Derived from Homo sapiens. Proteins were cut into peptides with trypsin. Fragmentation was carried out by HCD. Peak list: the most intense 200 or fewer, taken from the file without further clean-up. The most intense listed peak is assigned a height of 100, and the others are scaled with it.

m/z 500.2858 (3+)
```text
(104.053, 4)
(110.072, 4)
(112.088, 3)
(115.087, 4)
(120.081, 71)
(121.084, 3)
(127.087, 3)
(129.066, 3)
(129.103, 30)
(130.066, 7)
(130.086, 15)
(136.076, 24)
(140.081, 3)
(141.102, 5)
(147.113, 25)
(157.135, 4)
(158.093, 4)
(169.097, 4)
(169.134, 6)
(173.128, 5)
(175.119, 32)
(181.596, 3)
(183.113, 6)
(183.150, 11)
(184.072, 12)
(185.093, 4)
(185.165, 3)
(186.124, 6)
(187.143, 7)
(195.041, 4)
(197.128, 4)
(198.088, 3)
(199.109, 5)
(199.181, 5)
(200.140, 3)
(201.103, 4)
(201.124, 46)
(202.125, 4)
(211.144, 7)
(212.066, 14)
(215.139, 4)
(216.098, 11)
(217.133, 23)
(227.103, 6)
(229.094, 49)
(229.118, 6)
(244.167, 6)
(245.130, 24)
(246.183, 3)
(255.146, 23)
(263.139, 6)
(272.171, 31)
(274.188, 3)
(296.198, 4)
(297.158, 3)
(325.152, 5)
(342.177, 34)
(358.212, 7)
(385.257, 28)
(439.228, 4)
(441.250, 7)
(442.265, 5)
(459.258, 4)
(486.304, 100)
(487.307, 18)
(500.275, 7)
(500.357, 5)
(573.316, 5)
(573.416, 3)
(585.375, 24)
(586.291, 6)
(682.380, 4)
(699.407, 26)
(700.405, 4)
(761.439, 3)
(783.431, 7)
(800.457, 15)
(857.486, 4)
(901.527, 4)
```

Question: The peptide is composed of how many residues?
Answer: Length: 13 residues.

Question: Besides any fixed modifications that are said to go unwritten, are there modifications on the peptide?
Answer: No reportable modification.

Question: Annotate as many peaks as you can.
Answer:
y(1) +R: 175.119
y(2) +P: 272.171
y(3) +L: 385.257
y(4) +T: 486.304
y(5) +V: 585.375
y(6) +N: 699.407
y(7) +T: 800.457
b(2) +NN: 229.094
b(3) +L: 342.177
b(4) +P: 439.228
b(5) +F: 586.291
y(1)-NH3: 158.093
y(2)-NH3: 255.146
y(6)-NH3: 682.380
y(7)-NH3: 783.431
b(2)-NH3: 212.066
b(3)-NH3: 325.152
int(VT-CO): 173.128
int(VT-H2O): 183.113
int(LP-CO): 183.150
int(LT-CO): 187.143
int(LT-H2O): 197.128
int(TN-H2O): 198.088
int(VT): 201.124
int(LP): 211.144
int(LT): 215.139
int(TN): 216.098
int(PF-CO): 217.133
int(PF): 245.130
int(LPF): 358.212
int(PFLT): 459.258
immonium R-NH3: 112.088
immonium F: 120.081
immonium F isotope: 121.084
int(VT) isotope: 202.125
y(4) isotope: 487.307
y(6) isotope: 700.405

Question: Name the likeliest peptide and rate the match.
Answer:
1. NNLPFLTNVTLPR 0.99

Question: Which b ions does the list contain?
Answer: b2, b3, b4 and b5.

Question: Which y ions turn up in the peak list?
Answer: y1, y2, y3, y4, y5, y6 and y7.

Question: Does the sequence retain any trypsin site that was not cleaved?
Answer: No missed cleavages.